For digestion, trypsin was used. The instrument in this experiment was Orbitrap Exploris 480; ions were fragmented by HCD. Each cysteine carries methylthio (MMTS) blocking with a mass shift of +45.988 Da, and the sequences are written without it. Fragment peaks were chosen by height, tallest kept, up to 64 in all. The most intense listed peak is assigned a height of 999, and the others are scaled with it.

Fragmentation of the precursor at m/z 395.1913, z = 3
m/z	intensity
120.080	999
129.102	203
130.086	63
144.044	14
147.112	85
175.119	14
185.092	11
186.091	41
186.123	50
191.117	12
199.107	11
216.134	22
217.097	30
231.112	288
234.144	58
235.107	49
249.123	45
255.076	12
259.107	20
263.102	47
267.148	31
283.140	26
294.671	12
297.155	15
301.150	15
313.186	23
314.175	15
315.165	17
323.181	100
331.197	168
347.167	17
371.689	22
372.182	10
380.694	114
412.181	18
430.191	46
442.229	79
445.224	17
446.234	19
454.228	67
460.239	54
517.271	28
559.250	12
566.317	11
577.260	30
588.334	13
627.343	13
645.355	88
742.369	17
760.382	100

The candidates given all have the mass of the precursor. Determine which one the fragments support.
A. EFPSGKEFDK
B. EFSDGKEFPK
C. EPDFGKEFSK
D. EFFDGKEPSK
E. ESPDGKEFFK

Best fit: D

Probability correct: 0.99
What each peak is: y1 = 147.112; y2 = 234.144; y3 = 331.197; y4 = 460.239; y5 = 588.334; y5 2+ = 294.671; y6 = 645.355; y6 2+ = 323.181; y7 = 760.382; y7 2+ = 380.694; y8 2+ = 454.228; y1-H2O = 129.102; y1-NH3 = 130.086; y2-H2O = 216.134; y3-H2O = 313.186; y4-H2O = 442.229; y6-H2O = 627.343; y7-H2O = 742.369; y7-H2O 2+ = 371.689; y7-NH3 2+ = 372.182; y8-H2O 2+ = 445.224; b2-H2O = 259.107; a2 = 249.123; int. PS = 185.092; int. GK = 186.123; int. FD-CO = 235.107; int. FD = 263.102; int. GKE-H2O = 297.155; int. DGK = 301.150; int. GKE = 315.165; int. DGKE = 430.191; imm(F) = 120.080